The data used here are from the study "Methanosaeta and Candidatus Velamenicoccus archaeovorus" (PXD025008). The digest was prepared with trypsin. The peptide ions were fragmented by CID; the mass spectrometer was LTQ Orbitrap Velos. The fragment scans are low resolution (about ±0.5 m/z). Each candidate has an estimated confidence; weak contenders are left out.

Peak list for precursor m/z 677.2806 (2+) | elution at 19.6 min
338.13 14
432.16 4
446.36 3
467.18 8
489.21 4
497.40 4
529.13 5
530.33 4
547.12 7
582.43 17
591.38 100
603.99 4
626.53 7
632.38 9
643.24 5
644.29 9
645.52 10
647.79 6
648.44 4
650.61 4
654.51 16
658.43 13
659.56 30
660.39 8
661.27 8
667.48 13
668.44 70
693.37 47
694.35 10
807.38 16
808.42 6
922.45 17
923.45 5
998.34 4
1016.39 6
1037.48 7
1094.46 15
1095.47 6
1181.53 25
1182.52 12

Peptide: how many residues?
Its length is 12 residues.

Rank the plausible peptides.
TASGDDNPEEYR
Est. probability: 99%

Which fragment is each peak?
338.13 (y2) | 432.16 (b5) | 467.18 (y3) | 529.13 (b6-H2O) | 547.12 (b6) | 582.43 (y10-H2O^2+) | 591.38 (y10^2+) | 643.24 (b7-H2O) | 644.29 (b7-NH3) | 661.27 (b7) | 668.44 (parent-H2O^2+) | 693.37 (y5) | 694.35 (y5 isotope) | 807.38 (y6) | 808.42 (y6 isotope) | 922.45 (y7) | 923.45 (y7 isotope) | 998.34 (b10-H2O) | 1016.39 (b10) | 1037.48 (y8) | 1094.46 (y9) | 1095.47 (y9 isotope) | 1181.53 (y10) | 1182.52 (y10 isotope)

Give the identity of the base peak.
What appears at m/z 591.38 is y10^2+, namely the last 10 residues (SGDDNPEEYR), charge 2+.